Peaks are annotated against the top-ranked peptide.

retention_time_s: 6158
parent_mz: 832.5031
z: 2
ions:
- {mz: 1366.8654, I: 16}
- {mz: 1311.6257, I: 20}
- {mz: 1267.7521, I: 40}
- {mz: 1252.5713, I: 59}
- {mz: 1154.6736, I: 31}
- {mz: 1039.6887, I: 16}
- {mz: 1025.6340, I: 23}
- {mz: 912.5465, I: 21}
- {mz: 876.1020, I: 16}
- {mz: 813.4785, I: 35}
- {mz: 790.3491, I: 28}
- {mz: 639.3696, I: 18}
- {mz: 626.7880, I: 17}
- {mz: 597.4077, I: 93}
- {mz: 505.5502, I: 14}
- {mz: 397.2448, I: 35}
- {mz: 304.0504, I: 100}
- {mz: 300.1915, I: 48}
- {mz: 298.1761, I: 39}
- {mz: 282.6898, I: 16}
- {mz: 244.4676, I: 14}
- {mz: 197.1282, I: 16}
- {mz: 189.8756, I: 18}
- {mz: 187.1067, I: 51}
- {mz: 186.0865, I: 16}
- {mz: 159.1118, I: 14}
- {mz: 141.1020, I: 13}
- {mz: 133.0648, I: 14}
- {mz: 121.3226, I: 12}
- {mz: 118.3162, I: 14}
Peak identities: 597.4077 (y5), 813.4785 (y7), 912.5465 (y8), 1025.6340 (y9), 1154.6736 (y10), 1267.7521 (y11), 298.1761 (b3), 397.2448 (b4), 639.3696 (b6)
Assignment: TPVVLELVTDPVILR, 99%
Formula: C77H134N18O22 | Precursor error: -0.2 ppm | Share of listed intensity explained: 39% | Bond coverage: 7 of 14 | Protein: Dense granule protein GRA12 (TGME49_275860, S8GJ92) | Protein positions: 360-374 | Precursor neutral mass: 1662.992 Da

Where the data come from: The sample was obtained from Toxoplasma gondii. The study characterizes a predicted protein phosphatase 2A complex (PP2A-2) and Daughter Cell Scaffold proteins needed for cytokinetic abscission in Toxoplasma gondii tachyzoites. Co-immunoprecipitation of epitope-tagged PP2A-A2 (myc) and PP2A-C2 (Ty) from conditional knockdown strains, with the parental DiCre strain as control, was analysed by mass spectrometry to find interacting partners, in one biological replicate; the soluble input fraction was also analysed. Cleaved with trypsin. The peptides were measured on Q Exactive HF.